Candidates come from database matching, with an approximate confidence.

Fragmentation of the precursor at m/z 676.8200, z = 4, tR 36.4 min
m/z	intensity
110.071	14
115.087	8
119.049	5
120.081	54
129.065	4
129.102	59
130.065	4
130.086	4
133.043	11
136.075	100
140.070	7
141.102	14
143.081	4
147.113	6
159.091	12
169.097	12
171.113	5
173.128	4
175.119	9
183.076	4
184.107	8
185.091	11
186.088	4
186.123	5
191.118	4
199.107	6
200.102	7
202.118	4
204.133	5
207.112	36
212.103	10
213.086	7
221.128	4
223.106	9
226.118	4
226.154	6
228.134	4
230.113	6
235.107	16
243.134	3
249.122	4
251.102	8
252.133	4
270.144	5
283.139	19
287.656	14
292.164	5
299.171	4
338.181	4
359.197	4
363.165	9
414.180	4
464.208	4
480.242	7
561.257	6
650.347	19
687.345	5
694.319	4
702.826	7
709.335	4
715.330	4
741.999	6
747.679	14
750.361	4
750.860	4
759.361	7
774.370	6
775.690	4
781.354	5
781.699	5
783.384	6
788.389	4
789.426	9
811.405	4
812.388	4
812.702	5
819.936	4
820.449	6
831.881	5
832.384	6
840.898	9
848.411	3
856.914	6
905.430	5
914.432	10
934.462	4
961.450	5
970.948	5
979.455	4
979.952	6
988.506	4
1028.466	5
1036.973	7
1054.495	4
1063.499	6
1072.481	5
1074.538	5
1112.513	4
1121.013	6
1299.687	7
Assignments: Imm-F 120.081 | Imm-C(cam) 133.043 | Imm-Y 136.075 | int. PA-CO 141.102 | int. PA 169.097 | int. VA 171.113 | int. AN 186.088 | int. TP 199.107 | int. AQ 200.102 | int. QT-CO 202.118 | a2+ 207.112 | int. QT-H2O 212.103 | int. QT 230.113 | b2+ 235.107 | int. TPA-H2O 252.133 | int. TPA 270.144 | int. PAN 283.139 | y4++ 287.656 | b3+ 363.165 | int. PANM 414.180 | b4+ 464.208 | y7++ 480.242 | b5+ 561.257 | y11-NH3++ 694.319 | y11++ 702.826 | y17+++ 715.330 | y18+++ 747.679 | y12-H2O++ 750.361 | y12-NH3++ 750.860 | y12++ 759.361 | y19+++ 781.354 | y13-H2O++ 831.881 | y13-NH3++ 832.384 | y13++ 840.898 | y14-H2O++ 905.430 | y14++ 914.432 | y15-H2O++ 970.948 | y15++ 979.952 | y16-NH3++ 1028.466 | y16++ 1036.973 | y17-H2O++ 1063.499 | y17++ 1072.481 | y18-NH3++ 1112.513 | y18++ 1121.013
Leading candidate: YAQTPANMFYIVAC[Carbamidomethyl]DNRDQRRD [90%]
Explained intensity: 56%; Protein: Non-secretory ribonuclease (RNASE2, P10153); Location: 125-146; Protein's organism: Homo sapiens; Observed mass: 2703.251 Da; Residues whose order the peaks leave open: Y1-A2, V12-D15, N16-D18, Q19-D22

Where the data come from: The biological source of the sample is Homo sapiens. Sample details: material: urine; clinical group: healthy; extract: protein fraction (ultrafiltration retentate, digested); fraction: fraction 7-9; method: LC-MS/MS, Q Exactive. Fragmentation used: HCD.